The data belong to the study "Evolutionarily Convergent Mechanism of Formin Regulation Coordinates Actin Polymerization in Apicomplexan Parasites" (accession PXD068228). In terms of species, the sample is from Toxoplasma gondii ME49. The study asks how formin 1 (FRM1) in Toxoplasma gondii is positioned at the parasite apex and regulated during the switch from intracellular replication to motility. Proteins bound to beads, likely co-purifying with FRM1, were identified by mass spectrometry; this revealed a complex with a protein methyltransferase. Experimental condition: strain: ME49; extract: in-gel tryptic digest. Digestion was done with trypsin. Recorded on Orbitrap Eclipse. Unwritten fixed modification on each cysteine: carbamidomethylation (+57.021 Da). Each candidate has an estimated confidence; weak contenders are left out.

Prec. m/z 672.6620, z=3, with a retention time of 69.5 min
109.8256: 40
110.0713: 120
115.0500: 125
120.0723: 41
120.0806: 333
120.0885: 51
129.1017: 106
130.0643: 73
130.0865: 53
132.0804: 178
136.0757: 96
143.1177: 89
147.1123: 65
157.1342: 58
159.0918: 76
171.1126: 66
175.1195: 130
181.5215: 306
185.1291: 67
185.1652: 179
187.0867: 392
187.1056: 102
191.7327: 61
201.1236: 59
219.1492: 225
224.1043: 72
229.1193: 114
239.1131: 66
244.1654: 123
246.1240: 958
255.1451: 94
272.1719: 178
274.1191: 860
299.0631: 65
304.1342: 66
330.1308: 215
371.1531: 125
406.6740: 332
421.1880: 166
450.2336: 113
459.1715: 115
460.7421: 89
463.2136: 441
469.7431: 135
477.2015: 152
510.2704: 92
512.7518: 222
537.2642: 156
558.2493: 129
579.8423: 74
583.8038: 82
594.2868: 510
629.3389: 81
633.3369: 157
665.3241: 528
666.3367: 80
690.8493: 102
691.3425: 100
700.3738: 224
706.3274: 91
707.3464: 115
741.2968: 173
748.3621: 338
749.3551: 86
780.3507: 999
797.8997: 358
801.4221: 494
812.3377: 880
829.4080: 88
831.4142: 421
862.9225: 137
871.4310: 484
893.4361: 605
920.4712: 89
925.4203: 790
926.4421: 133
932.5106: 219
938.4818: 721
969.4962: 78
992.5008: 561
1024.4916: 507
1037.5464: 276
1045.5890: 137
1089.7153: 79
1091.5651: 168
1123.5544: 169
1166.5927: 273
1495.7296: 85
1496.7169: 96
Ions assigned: imm. H (110.0713), y1 (175.1195), b6++ (371.1531), b7++ (406.6740), y4 (450.2336), b8++ (463.2136), b9++ (512.7518), y5 (537.2642), y6 (594.2868), y13-H2O++ (629.3389), y7 (665.3241), b6 (741.2968), y8 (780.3507), b7 (812.3377), y9 (893.4361), b8 (925.4203), y10 (992.5008), b9 (1024.4916), y11 (1091.5651), b10 (1123.5544)
Candidate peptides:
- CHDSLQALVVIDAGSSSTR (confidence 90%)
PTMs: only the fixed ones
Error: -5.0 ppm
Intensity explained: 39%
Cleavages seen: 11 of 18
Measured neutral mass: 2014.964 Da
Order not fixed by the main ion series: C1-Q6, S16-T18